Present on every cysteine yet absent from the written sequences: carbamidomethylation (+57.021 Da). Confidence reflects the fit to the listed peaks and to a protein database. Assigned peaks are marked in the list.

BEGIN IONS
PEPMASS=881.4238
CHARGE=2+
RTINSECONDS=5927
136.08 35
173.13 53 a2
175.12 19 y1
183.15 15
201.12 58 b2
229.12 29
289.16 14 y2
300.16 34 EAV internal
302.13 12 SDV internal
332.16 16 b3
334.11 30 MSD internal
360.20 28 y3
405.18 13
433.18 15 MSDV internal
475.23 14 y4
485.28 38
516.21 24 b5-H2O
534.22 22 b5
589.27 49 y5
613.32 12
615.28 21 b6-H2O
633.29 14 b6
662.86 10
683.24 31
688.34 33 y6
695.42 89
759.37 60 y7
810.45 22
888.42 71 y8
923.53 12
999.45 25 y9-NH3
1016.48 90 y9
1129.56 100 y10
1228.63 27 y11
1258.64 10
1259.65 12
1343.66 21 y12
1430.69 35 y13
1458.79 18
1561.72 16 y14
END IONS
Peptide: SIMSDVLQEAVNDANR (0.99)
Modified residues: none
Intensity explained: 72%
Backbone bonds with an ion: 14 of 15
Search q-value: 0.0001
Source protein: Trigger factor (tig, A0A3G8M2I2)
Order taken from the database: S1-I2

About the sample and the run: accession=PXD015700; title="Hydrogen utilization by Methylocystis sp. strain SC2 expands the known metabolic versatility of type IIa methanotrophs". Taxon: Methylocystis hydrogenophila. The study tests whether the type IIa methanotroph Methylocystis sp. strain SC2 can use hydrogen together with methane to raise biomass and protein yield. Cultures were grown at different CH4/O2 ratios with or without added H2, and their proteomes were compared by label-free proteomics. Experimental condition: strain: SC2; material: cells. Digestion of the proteins employed trypsin. These spectra were measured on Q Exactive.